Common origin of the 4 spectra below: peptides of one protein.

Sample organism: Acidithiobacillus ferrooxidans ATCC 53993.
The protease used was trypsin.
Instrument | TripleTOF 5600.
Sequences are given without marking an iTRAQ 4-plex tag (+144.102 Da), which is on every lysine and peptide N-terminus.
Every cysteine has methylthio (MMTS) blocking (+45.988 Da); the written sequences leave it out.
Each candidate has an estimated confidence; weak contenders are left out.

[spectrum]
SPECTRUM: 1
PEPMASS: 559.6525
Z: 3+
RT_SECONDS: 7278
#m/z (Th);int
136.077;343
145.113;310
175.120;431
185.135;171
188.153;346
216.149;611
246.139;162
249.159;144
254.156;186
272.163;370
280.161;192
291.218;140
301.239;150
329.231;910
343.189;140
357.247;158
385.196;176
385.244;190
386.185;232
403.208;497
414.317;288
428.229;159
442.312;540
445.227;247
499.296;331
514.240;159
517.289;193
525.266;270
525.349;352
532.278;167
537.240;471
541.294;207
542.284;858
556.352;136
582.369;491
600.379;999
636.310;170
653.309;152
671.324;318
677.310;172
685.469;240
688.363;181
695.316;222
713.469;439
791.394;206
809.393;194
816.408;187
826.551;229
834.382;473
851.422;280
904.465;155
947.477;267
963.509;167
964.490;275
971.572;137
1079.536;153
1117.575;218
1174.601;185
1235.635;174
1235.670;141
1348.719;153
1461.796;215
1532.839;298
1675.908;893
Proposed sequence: ALLTGLLYEPMRR
Probability: 99%
Fragment annotation:
m/z 600.38: b5
m/z 329.23: b2
m/z 542.28: y4-NH3
m/z 216.15: b1
m/z 442.31: b3
m/z 582.37: b5-H2O
m/z 834.38: y6-NH3
m/z 713.47: b6
m/z 175.12: y1
m/z 272.16: internal LTG
m/z 525.35: b4-H2O
m/z 188.15: a1
m/z 136.08: imm Y
m/z 671.32: y5-NH3
m/z 414.32: a3
m/z 851.42: y6
m/z 964.49: y7
m/z 947.48: y7-NH3
m/z 445.23: y3-NH3
m/z 685.47: a6
m/z 826.55: b7
m/z 1117.58: y9-NH3
m/z 1461.80: y12
m/z 280.16: y4(2+)
m/z 385.24: internal LLTG
m/z 688.36: y5
m/z 1348.72: y11
m/z 301.24: a2
m/z 1235.67: y10

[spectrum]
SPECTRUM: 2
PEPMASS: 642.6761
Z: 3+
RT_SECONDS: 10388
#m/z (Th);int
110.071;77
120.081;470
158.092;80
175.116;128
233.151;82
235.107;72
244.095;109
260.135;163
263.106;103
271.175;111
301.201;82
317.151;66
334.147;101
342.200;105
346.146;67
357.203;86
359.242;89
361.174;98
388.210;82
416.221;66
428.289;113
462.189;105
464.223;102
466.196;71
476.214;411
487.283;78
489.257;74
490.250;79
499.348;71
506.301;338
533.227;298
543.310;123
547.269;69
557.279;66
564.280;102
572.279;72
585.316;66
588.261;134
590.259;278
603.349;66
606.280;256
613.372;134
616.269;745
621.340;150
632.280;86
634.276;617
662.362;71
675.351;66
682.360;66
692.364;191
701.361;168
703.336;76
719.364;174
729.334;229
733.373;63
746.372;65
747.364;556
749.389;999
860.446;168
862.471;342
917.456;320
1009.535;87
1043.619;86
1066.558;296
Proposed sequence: DTDGTLLGFIGADFALR
Probability: 99%
Fragment annotation:
m/z 749.39: y7
m/z 616.27: b5-H2O
m/z 634.28: b5
m/z 747.36: b6
m/z 120.08: imm F
m/z 476.21: b3
m/z 862.47: y8
m/z 506.30: y4
m/z 917.46: b8
m/z 533.23: b4
m/z 1066.56: y10
m/z 606.28: a5
m/z 729.33: b6-H2O
m/z 692.36: y6
m/z 719.36: a6
m/z 860.45: b7
m/z 260.14: b1
m/z 621.34: y5
m/z 175.12: y1
m/z 271.18: y2-NH3
m/z 361.17: b2
m/z 359.24: y3
m/z 1009.54: y9
m/z 158.09: y1-NH3
m/z 675.35: y6-NH3

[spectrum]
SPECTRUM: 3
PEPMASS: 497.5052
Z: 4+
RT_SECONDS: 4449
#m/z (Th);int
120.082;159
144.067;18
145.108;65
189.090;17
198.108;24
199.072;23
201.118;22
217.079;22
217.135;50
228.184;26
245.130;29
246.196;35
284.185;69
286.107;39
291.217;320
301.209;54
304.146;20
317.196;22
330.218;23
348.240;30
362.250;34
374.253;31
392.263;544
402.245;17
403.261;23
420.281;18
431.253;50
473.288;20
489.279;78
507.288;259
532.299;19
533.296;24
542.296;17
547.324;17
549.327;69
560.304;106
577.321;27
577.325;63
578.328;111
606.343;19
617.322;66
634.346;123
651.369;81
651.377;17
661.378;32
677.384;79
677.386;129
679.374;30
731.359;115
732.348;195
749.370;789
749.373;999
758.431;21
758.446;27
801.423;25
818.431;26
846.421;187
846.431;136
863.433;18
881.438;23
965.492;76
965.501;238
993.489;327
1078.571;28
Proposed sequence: RFEGDPFISDTADTK
Probability: 99%
Fragment annotation:
m/z 749.37: b5
m/z 392.26: y2
m/z 993.49: b7
m/z 291.22: y1
m/z 507.29: y3
m/z 732.35: b5-NH3
m/z 846.42: b6
m/z 120.08: imm F
m/z 634.35: b4
m/z 731.36: b5-H2O
m/z 578.33: y4
m/z 489.28: y3-H2O
m/z 965.49: a7
m/z 549.33: a3
m/z 617.32: b4-NH3
m/z 145.11: whole tag
m/z 301.21: b1
m/z 217.14: internal PF-CO
m/z 431.25: b2-NH3
m/z 374.25: y2-H2O
m/z 679.37: y5
m/z 245.13: internal PF
m/z 577.32: b3
m/z 818.43: a6
m/z 881.44: y7
m/z 606.34: a4
m/z 863.43: y7-H2O
m/z 420.28: a2

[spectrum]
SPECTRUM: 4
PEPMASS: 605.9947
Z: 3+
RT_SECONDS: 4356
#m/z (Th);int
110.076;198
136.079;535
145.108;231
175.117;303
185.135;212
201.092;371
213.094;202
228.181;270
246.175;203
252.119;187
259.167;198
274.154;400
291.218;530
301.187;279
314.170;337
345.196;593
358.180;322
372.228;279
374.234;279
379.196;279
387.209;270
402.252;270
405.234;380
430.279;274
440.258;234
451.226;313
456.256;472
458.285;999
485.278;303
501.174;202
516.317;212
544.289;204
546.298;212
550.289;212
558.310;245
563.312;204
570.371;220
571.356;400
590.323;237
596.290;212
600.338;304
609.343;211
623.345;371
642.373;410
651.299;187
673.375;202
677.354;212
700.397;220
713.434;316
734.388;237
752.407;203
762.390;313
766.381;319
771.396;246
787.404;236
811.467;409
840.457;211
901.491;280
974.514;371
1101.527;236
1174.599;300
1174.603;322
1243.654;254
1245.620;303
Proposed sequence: EALLAAEYSNKYR
Probability: 99%
Fragment annotation:
m/z 811.47: y5
m/z 274.15: b1
m/z 571.36: b4
m/z 974.51: y6
m/z 713.43: b6
m/z 175.12: y1
m/z 1245.62: y9
m/z 1174.60: y8
m/z 430.28: a3
m/z 440.26: b3-H2O
m/z 145.11: whole tag

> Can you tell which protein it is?
Uncharacterized protein (DN052_07885, A0A2W1K320).

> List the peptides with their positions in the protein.
ALLTGLLYEPMRR (18-30), EALLAAEYSNKYR (98-110), DTDGTLLGFIGADFALR (153-169), RFEGDPFISDTADTK (186-200).

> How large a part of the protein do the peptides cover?
The peptides include 58 of the 342 residues of the protein (17%).